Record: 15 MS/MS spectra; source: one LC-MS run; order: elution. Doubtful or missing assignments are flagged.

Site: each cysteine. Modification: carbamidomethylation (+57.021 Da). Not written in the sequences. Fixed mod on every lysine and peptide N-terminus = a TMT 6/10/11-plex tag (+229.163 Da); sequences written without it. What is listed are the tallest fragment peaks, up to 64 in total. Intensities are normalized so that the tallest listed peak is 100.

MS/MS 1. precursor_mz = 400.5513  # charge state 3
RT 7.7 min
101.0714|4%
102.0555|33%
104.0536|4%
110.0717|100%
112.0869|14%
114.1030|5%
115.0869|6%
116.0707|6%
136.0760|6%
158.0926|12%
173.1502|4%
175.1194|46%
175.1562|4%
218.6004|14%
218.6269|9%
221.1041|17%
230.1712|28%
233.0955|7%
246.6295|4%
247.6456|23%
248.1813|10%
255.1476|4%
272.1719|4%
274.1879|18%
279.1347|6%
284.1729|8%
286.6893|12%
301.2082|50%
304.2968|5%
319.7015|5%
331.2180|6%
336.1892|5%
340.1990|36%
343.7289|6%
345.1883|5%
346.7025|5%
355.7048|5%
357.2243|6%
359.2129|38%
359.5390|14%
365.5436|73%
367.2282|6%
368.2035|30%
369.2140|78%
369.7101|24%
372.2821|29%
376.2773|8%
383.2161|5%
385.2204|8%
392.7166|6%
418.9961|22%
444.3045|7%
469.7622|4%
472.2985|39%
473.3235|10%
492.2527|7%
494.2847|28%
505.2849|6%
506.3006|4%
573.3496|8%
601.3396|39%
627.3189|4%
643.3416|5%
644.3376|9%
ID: no peptide assigned

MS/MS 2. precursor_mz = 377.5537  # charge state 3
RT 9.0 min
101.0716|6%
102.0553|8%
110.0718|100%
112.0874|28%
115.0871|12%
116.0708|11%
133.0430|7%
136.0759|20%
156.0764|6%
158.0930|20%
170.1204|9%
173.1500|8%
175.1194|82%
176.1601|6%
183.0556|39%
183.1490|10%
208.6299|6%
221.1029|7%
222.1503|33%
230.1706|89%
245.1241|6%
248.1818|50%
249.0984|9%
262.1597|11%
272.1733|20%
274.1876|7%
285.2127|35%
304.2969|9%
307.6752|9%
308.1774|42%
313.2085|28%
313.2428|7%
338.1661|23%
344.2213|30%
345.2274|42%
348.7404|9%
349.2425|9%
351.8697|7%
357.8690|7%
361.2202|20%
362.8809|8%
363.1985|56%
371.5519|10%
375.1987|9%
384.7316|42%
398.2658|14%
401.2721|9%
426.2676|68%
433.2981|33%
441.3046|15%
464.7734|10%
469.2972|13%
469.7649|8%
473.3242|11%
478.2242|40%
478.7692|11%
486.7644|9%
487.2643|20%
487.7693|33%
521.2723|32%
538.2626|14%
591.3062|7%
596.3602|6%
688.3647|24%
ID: GRPLDTSR - 0.75; else something else - 0.25
Peak assignments: cleaved tag (230.1706) | y1 (175.1194) | b2-NH3 (426.2676) | y3 (363.1985) | b5^2 (384.7316) | y4 (478.2242) | b2^2 (222.1503) | immonium R-NH3 (112.0874) | y6 (688.3647) | y1-NH3 (158.0930) | b7^2 (478.7692) | b3-NH3^2 (262.1597) | precursor-H2O^3 (371.5519) | b7-H2O^2 (469.7649) | y5 (591.3062) | y2-NH3 (245.1241)

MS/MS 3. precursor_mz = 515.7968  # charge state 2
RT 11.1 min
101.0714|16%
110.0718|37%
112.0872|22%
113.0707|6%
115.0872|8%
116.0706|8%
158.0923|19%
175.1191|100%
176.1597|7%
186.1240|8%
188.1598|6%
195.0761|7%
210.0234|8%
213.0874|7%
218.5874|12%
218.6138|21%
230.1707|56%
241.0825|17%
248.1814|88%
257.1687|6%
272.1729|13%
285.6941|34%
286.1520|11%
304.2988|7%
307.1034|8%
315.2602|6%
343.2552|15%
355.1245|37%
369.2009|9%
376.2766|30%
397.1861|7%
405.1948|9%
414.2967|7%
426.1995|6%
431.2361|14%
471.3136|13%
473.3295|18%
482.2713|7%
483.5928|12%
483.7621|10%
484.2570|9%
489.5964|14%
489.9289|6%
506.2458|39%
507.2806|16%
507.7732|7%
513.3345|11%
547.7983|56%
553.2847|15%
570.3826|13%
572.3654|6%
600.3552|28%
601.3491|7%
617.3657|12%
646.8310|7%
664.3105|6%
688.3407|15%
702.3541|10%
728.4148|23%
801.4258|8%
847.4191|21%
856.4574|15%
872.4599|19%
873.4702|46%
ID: unknown

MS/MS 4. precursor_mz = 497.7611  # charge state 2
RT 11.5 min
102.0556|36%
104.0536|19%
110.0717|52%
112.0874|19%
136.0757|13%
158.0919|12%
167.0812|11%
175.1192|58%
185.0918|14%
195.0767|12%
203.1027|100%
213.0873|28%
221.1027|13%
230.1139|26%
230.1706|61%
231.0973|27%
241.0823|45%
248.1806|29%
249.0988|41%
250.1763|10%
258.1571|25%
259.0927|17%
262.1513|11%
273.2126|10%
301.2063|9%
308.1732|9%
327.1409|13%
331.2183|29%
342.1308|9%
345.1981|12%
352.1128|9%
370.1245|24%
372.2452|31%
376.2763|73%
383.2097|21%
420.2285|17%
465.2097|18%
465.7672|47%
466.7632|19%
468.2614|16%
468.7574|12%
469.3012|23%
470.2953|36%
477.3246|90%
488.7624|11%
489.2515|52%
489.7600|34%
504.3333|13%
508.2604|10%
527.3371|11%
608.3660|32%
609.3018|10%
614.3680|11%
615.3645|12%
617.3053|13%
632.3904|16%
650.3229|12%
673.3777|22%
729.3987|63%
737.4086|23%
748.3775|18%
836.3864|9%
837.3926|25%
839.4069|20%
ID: no reliable match

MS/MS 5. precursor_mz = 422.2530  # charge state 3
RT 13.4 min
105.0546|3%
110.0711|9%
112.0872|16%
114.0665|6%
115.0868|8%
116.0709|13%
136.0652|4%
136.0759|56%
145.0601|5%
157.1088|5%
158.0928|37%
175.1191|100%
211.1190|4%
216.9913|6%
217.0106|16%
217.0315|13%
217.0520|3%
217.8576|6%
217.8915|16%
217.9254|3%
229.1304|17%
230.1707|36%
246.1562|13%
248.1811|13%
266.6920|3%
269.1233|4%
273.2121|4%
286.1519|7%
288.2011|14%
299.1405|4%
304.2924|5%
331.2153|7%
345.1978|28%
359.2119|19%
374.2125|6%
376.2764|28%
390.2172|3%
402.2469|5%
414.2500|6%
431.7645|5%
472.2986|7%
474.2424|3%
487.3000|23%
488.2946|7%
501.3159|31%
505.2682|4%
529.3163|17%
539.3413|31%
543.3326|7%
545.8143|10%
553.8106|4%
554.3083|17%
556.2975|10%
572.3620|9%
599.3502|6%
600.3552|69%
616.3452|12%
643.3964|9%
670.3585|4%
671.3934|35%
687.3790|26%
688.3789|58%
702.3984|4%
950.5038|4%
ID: no reliable match

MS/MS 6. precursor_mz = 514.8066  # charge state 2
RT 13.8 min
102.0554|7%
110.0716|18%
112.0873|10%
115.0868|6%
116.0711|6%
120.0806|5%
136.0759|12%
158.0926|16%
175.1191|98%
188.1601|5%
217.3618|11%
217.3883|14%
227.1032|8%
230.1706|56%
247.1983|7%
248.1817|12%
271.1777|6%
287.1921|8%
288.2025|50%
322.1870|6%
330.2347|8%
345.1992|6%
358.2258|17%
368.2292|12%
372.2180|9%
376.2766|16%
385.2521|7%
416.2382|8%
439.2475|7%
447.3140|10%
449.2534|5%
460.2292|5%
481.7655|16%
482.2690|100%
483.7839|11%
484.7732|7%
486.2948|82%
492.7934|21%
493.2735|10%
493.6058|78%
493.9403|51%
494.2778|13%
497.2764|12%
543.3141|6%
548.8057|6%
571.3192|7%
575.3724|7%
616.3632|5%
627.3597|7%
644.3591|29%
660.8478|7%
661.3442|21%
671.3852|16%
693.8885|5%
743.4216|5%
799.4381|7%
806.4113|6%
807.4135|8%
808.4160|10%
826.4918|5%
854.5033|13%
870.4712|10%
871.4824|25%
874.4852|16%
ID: QGAGTPLR - 0.80; else something else - 0.20
Peak assignments: y1 (175.1191) | b3 (486.2948) | cleaved tag (230.1706) | y2 (288.2025) | b5 (644.3591) | b1 (358.2258) | y1-NH3 (158.0926) | y7 (671.3852) | b7 (854.5033) | y3-NH3 (368.2292) | immonium R-NH3 (112.0873) | a1 (330.2347) | y3 (385.2521) | y2-NH3 (271.1777) | b4 (543.3141) | a5 (616.3632)

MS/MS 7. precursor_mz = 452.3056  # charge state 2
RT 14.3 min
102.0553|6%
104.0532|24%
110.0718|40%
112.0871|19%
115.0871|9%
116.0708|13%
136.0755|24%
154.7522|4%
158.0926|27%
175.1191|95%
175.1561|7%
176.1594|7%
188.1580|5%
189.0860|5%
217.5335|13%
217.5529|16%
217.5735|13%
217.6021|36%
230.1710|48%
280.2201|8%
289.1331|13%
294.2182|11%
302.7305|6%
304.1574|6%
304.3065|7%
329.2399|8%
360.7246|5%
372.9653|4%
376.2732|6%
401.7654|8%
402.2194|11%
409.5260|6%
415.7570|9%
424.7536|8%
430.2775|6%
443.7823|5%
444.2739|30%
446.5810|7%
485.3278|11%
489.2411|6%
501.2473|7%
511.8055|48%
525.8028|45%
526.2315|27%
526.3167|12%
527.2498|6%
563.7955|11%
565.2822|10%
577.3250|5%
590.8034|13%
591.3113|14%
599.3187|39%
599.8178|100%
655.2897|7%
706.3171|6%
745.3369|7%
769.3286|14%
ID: no peptide assigned

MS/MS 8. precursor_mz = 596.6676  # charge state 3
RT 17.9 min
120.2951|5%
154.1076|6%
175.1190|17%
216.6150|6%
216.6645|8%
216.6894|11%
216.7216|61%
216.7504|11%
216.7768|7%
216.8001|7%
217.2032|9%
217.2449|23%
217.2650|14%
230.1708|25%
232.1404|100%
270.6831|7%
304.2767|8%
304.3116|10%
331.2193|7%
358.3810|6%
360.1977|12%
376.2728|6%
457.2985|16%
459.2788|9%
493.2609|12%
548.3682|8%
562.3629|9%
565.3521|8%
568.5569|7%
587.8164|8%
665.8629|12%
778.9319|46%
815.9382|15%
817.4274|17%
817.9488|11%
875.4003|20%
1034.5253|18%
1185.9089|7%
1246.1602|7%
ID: TQPKPICASDGR - 0.85; else something else - 0.15
Mods: only the fixed ones; Explained intensity: 42%; Backbone bonds with an ion: 6 of 11; Source protein: SPARC-related modular calcium binding protein 1 (Smoc1, Q6IE50)
Peak assignments: y2 (232.1404) | b10^2 (778.9319) | cleaved tag (230.1708) | y8 (875.4003) | y1 (175.1190) | b4^2 (457.2985) | b6^2 (562.3629) | b2 (459.2788) | b1 (331.2193)

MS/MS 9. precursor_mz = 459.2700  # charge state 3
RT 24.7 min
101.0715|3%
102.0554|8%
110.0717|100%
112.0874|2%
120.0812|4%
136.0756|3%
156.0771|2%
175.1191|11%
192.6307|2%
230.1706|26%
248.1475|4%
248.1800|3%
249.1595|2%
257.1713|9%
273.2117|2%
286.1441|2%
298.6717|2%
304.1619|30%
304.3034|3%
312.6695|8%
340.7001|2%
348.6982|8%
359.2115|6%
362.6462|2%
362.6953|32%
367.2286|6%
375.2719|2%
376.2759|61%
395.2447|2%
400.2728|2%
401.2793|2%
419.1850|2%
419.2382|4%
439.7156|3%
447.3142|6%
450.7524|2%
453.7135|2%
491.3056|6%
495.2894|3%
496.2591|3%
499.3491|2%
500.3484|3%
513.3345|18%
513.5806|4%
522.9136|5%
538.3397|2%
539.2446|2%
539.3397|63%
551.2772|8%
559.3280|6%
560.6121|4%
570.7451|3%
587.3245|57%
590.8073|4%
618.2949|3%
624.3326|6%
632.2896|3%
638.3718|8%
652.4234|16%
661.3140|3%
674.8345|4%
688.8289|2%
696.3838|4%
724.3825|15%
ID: EVEHLYK - 0.55; else something else - 0.45
Peak assignments: immonium H (110.0717) | y2 (539.3397) | y1 (376.2759) | b3 (587.3245) | b4^2 (362.6953) | cleaved tag (230.1706) | y3 (652.4234) | b4 (724.3825) | immonium E (102.0554) | a3 (559.3280) | b1 (359.2115) | a4 (696.3838) | b5^2 (419.2382) | immonium Y (136.0756) | y4^2 (395.2447)

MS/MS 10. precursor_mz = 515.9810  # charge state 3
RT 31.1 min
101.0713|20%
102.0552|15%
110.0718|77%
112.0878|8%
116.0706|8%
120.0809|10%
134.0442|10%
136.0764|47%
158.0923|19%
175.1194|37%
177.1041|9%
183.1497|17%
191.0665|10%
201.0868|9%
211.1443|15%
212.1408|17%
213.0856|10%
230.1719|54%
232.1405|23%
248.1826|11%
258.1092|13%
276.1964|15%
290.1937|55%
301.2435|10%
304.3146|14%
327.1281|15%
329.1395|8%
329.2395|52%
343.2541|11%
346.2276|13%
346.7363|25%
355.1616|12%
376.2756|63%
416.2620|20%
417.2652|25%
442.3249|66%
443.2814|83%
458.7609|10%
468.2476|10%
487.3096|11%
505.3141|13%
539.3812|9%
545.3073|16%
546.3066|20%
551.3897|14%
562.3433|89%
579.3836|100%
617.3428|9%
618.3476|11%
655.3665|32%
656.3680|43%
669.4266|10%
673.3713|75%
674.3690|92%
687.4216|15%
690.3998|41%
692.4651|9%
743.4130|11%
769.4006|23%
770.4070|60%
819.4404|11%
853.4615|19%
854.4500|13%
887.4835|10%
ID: VLHLYQGEK isolated at M+1 - 0.90
Mods: only the fixed ones; Explained intensity: 58%; Backbone bonds with an ion: 8 of 8
Peak assignments: b3 (579.3836) | y4-NH3 iso1 (674.3690) | y3 (562.3433) | immonium H (110.0718) | y4-NH3 (673.3713) | b2 (442.3249) | y1 (376.2756) | b3^2 (290.1937) | cleaved tag (230.1719) | b1 (329.2395) | immonium Y (136.0764) | y4 (690.3998) | b4^2 (346.7363) | immonium Q (101.0713) | y3-NH3 iso1 (546.3066) | y5 (853.4615) | y3-NH3 (545.3073) | immonium E (102.0552) | a3 (551.3897) | y2 (505.3141) | y2-H2O (487.3096) | a1 (301.2435) | b4 (692.4651)

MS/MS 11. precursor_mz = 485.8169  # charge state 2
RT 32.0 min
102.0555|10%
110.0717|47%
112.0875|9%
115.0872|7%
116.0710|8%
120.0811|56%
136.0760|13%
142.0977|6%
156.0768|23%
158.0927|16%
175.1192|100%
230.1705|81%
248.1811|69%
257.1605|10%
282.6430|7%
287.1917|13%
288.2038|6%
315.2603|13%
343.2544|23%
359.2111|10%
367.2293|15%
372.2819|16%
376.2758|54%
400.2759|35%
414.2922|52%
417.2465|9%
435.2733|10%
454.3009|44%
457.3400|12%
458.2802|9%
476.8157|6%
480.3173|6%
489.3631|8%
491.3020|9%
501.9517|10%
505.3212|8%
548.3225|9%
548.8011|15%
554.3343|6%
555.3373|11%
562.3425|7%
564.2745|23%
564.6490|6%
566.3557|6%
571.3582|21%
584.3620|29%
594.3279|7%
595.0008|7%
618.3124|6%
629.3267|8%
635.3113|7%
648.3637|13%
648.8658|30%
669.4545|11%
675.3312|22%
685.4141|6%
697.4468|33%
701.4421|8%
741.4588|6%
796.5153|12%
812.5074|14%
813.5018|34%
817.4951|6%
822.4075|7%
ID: GIPSIVR - 0.55; else something else - 0.45
Peak assignments: y1 (175.1192) | cleaved tag (230.1705) | b2 (400.2759) | b5 (697.4468) | b4 (584.3620) | y5 (571.3582) | y1-NH3 (158.0927) | a2 (372.2819) | b1 (287.1917) | b6 (796.5153) | a5 (669.4545) | y2-NH3 (257.1605) | immonium R-NH3 (112.0875) | b4-H2O (566.3557) | precursor-H2O^2 (476.8157) | y5-NH3 (554.3343)

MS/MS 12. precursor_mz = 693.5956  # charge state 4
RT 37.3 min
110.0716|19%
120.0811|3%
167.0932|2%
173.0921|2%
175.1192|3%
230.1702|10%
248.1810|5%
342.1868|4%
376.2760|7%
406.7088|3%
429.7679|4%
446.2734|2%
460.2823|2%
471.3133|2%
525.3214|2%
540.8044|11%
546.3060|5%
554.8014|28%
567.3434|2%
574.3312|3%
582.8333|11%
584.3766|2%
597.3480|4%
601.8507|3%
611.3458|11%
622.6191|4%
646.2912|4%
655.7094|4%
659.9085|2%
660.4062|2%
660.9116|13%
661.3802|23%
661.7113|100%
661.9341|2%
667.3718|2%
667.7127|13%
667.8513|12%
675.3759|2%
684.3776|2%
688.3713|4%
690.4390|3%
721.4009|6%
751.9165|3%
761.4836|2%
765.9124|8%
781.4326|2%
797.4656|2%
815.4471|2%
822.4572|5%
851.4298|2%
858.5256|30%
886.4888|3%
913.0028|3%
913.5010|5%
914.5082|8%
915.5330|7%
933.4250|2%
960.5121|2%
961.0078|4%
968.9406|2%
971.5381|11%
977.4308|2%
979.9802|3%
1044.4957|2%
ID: no peptide assigned
Seems to contain ions of: VGSLDNVGHLPAGGTVK/3 at m/z 693.74, with y1 (376.2760) | y5 (690.4390) | b6 (815.4471) | y7 (858.5256) | b7 (914.5082) | b8 (971.5381)

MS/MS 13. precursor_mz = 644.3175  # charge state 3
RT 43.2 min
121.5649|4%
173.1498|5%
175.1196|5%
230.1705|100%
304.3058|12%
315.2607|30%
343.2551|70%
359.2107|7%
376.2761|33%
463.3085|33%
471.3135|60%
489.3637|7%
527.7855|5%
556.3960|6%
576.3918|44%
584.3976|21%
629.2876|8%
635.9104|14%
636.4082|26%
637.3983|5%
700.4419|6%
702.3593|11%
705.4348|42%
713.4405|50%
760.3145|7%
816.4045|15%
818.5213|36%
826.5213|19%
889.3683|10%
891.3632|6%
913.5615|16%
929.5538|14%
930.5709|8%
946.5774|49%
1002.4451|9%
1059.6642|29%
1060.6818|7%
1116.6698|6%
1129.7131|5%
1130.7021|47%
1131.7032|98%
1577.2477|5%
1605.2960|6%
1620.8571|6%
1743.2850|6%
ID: GETGQNLLEMMAHDR - 0.85; else something else - 0.15
Mods: only the fixed ones; Explained intensity: 16%; Backbone bonds with an ion: 7 of 14
Peak assignments: cleaved tag (230.1705) | b6 (816.4045) | b5 (702.3593) | y7 (889.3683) | y8 (1002.4451) | y5 (629.2876) | y6 (760.3145) | y1 (175.1196)
Likely co-fragmented peptide: LQLELSK/2 at m/z 644.92, with y1 (376.2761) | y2 (463.3085) | b2 (471.3135) | y3 (576.3918) | b3 (584.3976) | y4 (705.4348) | b4 (713.4405) | y5 (818.5213) | b5 (826.5213) | b6 (913.5615) | y6 (946.5774)

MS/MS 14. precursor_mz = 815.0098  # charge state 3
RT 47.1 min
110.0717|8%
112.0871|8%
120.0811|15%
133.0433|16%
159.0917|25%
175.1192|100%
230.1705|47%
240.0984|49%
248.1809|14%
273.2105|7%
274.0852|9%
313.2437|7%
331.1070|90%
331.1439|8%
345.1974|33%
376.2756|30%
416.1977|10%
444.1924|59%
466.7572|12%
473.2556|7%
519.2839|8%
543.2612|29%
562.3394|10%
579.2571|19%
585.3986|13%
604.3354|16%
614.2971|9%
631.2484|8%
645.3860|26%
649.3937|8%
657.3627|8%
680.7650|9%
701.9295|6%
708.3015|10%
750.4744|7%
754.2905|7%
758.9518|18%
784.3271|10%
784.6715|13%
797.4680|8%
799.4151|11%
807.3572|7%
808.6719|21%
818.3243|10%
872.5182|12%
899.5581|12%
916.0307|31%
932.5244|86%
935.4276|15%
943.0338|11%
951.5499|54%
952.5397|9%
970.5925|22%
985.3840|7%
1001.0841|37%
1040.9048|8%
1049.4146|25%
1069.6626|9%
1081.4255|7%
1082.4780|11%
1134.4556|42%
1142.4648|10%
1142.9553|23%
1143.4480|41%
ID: no reliable match

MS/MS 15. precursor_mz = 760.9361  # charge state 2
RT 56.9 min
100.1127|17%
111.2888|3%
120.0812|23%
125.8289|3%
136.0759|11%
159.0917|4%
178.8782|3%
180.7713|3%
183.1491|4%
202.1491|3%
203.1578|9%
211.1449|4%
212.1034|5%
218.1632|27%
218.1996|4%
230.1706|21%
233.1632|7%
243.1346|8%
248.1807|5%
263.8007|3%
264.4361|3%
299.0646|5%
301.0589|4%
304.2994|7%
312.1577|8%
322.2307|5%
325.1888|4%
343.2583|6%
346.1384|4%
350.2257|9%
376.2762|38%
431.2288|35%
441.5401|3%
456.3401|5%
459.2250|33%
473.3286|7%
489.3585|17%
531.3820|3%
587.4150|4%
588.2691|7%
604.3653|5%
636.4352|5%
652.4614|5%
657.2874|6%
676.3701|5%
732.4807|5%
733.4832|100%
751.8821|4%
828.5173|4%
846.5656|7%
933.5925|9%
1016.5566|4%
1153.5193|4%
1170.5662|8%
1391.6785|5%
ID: no peptide assigned

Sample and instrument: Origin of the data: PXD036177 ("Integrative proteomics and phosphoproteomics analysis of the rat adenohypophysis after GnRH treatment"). The sample was prepared from Rattus norvegicus. Experimental condition: material: adenohypophysis; multiplexed conditions: negative control and GnRH (gonadorelin) treated. Digestion of the proteins employed trypsin. Acquisition: HCD on Q Exactive HF.